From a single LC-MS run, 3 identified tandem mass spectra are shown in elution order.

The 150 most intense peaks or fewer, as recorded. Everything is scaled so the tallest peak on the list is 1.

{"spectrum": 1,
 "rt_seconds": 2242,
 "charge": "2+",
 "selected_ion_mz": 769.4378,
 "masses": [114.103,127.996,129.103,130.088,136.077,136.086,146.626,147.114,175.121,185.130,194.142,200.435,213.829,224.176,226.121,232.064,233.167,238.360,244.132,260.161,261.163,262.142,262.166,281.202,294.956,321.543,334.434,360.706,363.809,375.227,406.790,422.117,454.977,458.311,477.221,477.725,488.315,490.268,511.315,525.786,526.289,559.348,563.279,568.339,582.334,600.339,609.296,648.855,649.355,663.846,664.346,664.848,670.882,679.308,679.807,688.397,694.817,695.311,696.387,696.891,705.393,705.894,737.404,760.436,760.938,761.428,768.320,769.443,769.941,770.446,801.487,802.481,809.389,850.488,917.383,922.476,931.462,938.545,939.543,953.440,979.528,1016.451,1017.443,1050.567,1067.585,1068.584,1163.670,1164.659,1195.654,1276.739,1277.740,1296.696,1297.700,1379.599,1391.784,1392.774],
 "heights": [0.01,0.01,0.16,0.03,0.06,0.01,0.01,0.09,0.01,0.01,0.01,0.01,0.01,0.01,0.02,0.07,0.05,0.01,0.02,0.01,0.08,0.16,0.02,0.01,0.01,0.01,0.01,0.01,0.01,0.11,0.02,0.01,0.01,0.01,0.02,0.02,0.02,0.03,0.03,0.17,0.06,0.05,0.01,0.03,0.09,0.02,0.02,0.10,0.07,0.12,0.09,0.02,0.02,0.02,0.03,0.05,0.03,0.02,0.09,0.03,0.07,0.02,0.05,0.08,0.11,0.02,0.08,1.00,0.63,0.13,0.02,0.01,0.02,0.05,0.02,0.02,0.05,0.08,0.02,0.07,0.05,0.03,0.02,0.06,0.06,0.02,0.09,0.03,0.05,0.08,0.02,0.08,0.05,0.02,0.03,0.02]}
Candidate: KLTQEHIEALLDK (0.99)
Mods: none
Share of listed intensity explained: 75%
Protein's organism: Homo sapiens
Peak assignments: y1 +K (147.114), y2 +D (262.142), y3 +L (375.227), y4 +L (488.315), y5 +A (559.348), y6 +E (688.397), y7 +I (801.487), y8 +H (938.545), y9 +E (1067.585), y10 +Q (1195.654), y11 +T (1296.696), y11(2+) (648.855), y12(2+) +L (705.393), b5 (600.339), b6 +H (737.404), b7 +I (850.488), b8 +E (979.528), b8(2+) (490.268), b9 +A (1050.567), b9(2+) (525.786), b10 +L (1163.670), b10(2+) (582.334), b11 +L (1276.739), b12 +D (1391.784), b12(2+) (696.387), y1-18 (129.103), y1-17 (130.088), y2-18 (244.132), b2-18 (224.176), p-18(2+) (760.436), p-17(2+) (760.938), p(2+) (769.443), int. AL (185.130), b9(2+) iso1 (526.289), y11(2+) iso1 (649.355), b12(2+) iso1 (696.891), y12(2+) iso1 (705.894), p(2+) iso1 (769.941), p(2+) iso2 (770.446), y8 iso1 (939.543), y9 iso1 (1068.584), b11 iso1 (1277.740), y11 iso1 (1297.700)

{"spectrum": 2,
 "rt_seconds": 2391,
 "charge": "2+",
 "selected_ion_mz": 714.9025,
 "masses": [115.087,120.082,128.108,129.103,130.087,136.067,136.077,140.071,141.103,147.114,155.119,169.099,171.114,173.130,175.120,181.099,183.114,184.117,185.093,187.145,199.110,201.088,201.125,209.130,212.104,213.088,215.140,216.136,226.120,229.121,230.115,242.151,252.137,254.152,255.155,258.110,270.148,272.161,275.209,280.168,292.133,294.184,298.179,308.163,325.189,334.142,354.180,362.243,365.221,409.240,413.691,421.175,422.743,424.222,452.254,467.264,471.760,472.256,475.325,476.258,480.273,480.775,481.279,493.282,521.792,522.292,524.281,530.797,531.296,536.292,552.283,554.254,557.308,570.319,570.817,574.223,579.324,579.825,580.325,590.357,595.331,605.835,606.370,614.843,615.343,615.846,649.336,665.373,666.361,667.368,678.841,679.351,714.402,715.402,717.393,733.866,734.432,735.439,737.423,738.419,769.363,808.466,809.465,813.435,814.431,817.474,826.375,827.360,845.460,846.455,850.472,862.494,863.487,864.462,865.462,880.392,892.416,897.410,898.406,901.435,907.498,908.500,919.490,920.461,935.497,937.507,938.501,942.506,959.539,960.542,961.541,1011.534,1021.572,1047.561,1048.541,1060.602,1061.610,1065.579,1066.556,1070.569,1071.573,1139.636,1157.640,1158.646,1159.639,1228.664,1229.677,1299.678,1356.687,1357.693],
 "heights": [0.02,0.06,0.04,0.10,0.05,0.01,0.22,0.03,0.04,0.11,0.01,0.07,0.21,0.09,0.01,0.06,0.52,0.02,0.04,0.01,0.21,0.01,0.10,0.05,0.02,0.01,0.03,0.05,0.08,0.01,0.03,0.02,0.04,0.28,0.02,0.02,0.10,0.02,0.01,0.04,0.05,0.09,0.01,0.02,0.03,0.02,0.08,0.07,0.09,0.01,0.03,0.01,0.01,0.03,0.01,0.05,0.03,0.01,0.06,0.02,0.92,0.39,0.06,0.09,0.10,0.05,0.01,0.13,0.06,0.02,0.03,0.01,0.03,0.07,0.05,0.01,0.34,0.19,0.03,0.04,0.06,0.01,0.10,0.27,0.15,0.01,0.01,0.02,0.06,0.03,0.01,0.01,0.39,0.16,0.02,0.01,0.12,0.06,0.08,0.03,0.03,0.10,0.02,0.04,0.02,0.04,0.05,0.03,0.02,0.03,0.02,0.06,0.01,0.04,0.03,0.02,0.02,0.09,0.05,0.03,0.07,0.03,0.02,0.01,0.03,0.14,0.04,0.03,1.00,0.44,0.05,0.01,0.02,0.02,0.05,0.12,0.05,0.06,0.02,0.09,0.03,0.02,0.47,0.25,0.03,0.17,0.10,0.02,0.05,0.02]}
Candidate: VTAPTPQQLQAFK (0.99)
Mods: none
Share of listed intensity explained: 69%
Protein's organism: Homo sapiens
Peak assignments: y1 +K (147.114), y2 +F (294.184), y3 +A (365.221), y4 +Q (493.282), y5 +L (606.370), y6 +Q (734.432), y8 +PQ (959.539), y8(2+) (480.273), y9(2+) +T (530.797), y10 +P (1157.640), y10(2+) (579.324), y11(2+) +A (614.843), y12(2+) +T (665.373), b2 +VT (201.125), b3 +A (272.161), y1-18 (129.103), y1-17 (130.087), y4-17 (476.258), y6-17 (717.393), y7-17 (845.460), y8-17 (942.506), y8-17(2+) (471.760), y9-18(2+) (521.792), y10-18 (1139.636), y10-18(2+) (570.319), y11-18(2+) (605.835), b2-18 (183.114), b3-18 (254.152), b5-18 (452.254), b9-17 (919.490), b10-17 (1047.561), a2 (173.130), int. AP-28 (141.103), int. AP (169.099), int. PT-28 (171.114), int. PT-18 (181.099), int. PT (199.110), int. PQ (226.120), int. QL (242.151), int. TAP-18 (252.137), int. TAP (270.148), int. PQQ (354.180), int. PTPQ (424.222), int. PQQL (467.264), int. PTPQQ (552.283), int. PQQLQA (666.361), immonium F (120.082), b2-18 iso1 (184.117), b3-18 iso1 (255.155), y8(2+) iso1 (480.775), y8(2+) iso2 (481.279), y9-18(2+) iso1 (522.292), y9(2+) iso1 (531.296), y10-18(2+) iso1 (570.817), y10(2+) iso1 (579.825), y10(2+) iso2 (580.325), y11(2+) iso1 (615.343), y11(2+) iso2 (615.846), int. PQQLQA iso1 (667.368), y6 iso1 (735.439), y8 iso1 (960.542), y8 iso2 (961.541), y10 iso1 (1158.646), y10 iso2 (1159.639)

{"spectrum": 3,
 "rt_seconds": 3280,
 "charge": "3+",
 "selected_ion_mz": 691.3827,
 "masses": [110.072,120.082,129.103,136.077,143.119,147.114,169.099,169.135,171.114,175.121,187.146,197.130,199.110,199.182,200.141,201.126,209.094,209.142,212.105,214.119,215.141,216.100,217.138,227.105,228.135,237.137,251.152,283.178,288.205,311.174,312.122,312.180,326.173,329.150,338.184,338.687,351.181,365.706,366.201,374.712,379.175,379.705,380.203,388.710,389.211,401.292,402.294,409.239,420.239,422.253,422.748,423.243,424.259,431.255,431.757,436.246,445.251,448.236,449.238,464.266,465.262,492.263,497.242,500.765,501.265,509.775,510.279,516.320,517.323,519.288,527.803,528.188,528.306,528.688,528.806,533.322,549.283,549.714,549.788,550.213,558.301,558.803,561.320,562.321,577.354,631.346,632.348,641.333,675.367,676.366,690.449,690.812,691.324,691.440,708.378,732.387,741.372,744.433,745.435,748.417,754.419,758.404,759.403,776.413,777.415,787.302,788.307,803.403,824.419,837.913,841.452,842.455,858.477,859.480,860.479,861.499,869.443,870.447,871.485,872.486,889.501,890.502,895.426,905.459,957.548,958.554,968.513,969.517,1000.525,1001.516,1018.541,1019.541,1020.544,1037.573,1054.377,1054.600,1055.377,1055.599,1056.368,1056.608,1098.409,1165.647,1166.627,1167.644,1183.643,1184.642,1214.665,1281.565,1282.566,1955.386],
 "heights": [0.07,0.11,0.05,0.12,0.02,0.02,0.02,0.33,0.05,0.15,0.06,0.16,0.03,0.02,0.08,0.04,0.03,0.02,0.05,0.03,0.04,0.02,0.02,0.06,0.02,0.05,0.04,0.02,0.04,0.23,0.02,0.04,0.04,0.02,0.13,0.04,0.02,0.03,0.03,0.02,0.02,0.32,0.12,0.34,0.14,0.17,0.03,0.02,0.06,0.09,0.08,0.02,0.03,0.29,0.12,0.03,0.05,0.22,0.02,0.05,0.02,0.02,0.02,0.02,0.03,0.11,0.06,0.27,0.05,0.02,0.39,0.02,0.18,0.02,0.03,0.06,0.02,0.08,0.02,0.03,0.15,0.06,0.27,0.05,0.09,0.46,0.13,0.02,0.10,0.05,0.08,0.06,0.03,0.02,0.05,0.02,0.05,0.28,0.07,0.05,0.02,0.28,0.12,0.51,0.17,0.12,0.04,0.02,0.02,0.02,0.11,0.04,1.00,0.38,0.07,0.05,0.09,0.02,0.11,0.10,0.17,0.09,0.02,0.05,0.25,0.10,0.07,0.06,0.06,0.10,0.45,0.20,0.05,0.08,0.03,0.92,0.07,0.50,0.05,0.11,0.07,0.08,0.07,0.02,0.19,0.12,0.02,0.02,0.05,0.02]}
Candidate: PNVHINTIEPVNIDDLIR (0.99)
Mods: none
Share of listed intensity explained: 81%
Protein's organism: Homo sapiens
Peak assignments: y1 +R (175.121), y2 +I (288.205), y3 +L (401.292), y4 +D (516.320), y5 +D (631.346), y6 +I (744.433), y7 +N (858.477), y8 +V (957.548), y9 +P (1054.600), y9(2+) (527.803), y10 +E (1183.643), b2 +PN (212.105), b3 +V (311.174), b4 +H (448.236), b5 +I (561.320), b6 +N (675.367), b6(2+) (338.184), b7 +T (776.413), b7(2+) (388.710), b8 +I (889.501), b8(2+) (445.251), b9 +E (1018.541), b9(2+) (509.775), b10(2+) +P (558.301), b11 +V (1214.665), y7-17 (841.452), y9-17 (1037.573), y9-17(2+) (519.288), y10-17 (1166.627), b7-18 (758.404), b7-18(2+) (379.705), b8-18 (871.485), b8-18(2+) (436.246), b9-18 (1000.525), b9-17 (1001.516), b9-18(2+) (500.765), b9-17(2+) (501.265), b10-17(2+) (549.788), a3 (283.178), a4 (420.239), a5 (533.322), a7 (748.417), a8 (861.499), int. PV-28 (169.135), int. TI-28 (187.146), int. PV (197.130), int. EP-28 (199.110), int. IN-28 (200.141), int. EP-18 (209.094), int. VH-28 (209.142), int. NV (214.119), int. TI (215.141), int. NT (216.100), int. EP (227.105), int. IN (228.135), int. VH (237.137), int. HI (251.152), int. EPV (326.173), int. NVH (351.181), int. PVNI (424.259), int. NVHI (464.266), immonium H (110.072), b3 iso1 (312.180), b6(2+) iso1 (338.687), b7(2+) iso1 (389.211), y3 iso1 (402.294), b4 iso1 (449.238), b9(2+) iso1 (510.279), y4 iso1 (517.323), y9(2+) iso1 (528.306), y9(2+) iso2 (528.806), b10(2+) iso1 (558.803), b5 iso1 (562.321), y5 iso1 (632.348), b6 iso1 (676.366), y6 iso1 (745.435), b7-18 iso1 (759.403), b7 iso1 (777.415), y7-17 iso1 (842.455), y7 iso1 (859.480), y7 iso2 (860.479), b8-18 iso1 (872.486), b8 iso1 (890.502), y8 iso1 (958.554), b9 iso1 (1019.541), b9 iso2 (1020.544), y9 iso1 (1055.599), y9 iso2 (1056.608), y10 iso1 (1184.642)

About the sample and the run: The biological source of the sample is Homo sapiens. Fragmentation | HCD.